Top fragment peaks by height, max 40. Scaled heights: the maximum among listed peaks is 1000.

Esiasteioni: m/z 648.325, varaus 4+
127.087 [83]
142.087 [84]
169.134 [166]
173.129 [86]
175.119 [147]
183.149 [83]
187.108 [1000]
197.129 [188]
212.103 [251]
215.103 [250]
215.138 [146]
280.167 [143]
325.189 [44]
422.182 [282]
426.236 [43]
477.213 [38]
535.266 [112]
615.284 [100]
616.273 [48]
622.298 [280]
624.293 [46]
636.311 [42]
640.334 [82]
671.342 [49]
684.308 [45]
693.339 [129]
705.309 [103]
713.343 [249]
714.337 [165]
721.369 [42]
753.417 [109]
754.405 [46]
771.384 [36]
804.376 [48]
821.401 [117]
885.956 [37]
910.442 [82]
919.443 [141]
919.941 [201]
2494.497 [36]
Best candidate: DVVM(+15.99)TQTPLSLPVSLGDQASISC(+57.02)R, 90%
Mods: oxidation on M4 and carbamidomethylation on C23
Theoretical neutral mass: 2589.2778 Da
Explained intensity: 51%
Backbone bonds with an ion: 7 of 23
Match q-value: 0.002
Explained peaks: 169.13 -> internal-PV-CO | 175.12 -> y1 | 187.11 -> a2 | 197.13 -> internal-PV | 215.10 -> b2 | 422.18 -> y3 | 535.27 -> y4 | 622.30 -> y5 | 693.34 -> y6 | 804.38 -> y7-NH3 | 821.40 -> y7

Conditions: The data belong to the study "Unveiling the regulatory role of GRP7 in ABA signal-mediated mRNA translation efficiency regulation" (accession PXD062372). Sample origin: Arabidopsis thaliana. Anti-FLAG immunoprecipitation from three-day-old seedlings; elution in SDS buffer, Coomassie gel, in-gel DTT reduction, iodoacetamide alkylation, trypsin digestion, acetonitrile peptide extraction; nanoLC-MS/MS on Q Exactive. The sample: material: seedlings, 3 days old; strain: Col-0; genotype: wild type (no FLAG tag); extract: anti-FLAG immunoprecipitate; method: in-gel digest, nanoLC-MS/MS Q Exactive. Digestion protease: trypsin. Acquired with HCD fragmentation.